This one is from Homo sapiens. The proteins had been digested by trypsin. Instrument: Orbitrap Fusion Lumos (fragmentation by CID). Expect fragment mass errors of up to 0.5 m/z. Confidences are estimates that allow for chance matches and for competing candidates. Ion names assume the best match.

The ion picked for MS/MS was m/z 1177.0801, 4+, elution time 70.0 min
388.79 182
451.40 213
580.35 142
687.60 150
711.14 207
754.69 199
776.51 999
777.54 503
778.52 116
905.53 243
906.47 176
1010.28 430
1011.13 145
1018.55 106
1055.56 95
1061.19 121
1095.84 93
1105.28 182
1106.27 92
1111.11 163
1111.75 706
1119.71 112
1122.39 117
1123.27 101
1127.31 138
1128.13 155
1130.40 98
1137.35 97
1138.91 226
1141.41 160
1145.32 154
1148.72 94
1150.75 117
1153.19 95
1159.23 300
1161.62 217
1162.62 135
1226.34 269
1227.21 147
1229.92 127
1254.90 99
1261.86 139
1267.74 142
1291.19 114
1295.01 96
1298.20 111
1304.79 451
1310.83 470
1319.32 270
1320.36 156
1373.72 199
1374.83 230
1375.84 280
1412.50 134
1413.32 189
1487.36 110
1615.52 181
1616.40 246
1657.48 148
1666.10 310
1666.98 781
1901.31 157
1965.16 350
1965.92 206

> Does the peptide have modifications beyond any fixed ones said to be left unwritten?
The answer is yes: a TMTpro tag on the N-terminus, a TMTpro tag on K4, trioxidation on C23 and a TMTpro tag on K35.

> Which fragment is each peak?
451.40 = y1 +K[TMTpro], 580.35 = y2 +E, 776.51 = y4 +PV, 388.79 = y4++, 905.53 = y5 +E, 1018.55 = y6 +L, 1373.72 = y9 +PEE, 687.60 = y9++, 1128.13 = y17++, 711.14 = b8++, 754.69 = b9++ +S, 1010.28 = b14++, 1111.11 = b16++ +TT, 1161.62 = b17++ +T, 1226.34 = b18++ +E, 1254.90 = b19++ +G, 1319.32 = b20++ +E, 1412.50 = b22++ +GE, 1616.40 = b25++ +C[Trioxidation]EQ, 1666.98 = b26++ +T, 1901.31 = b30++, 1965.16 = b31++ +E, 777.54 = y4 M+1, 906.47 = y5 M+1

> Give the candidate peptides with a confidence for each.
[TMTpro]-EVTK[TMTpro]GPAESPDEGITTTEGEGEC[Trioxidation]EQTPEELEPVEK[TMTpro]
Confidence: 85%
Alternative assignments: another sequence or form (15%)

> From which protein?
Microtubule-associated protein 1B (MAP1B, P46821), residues 883 to 917.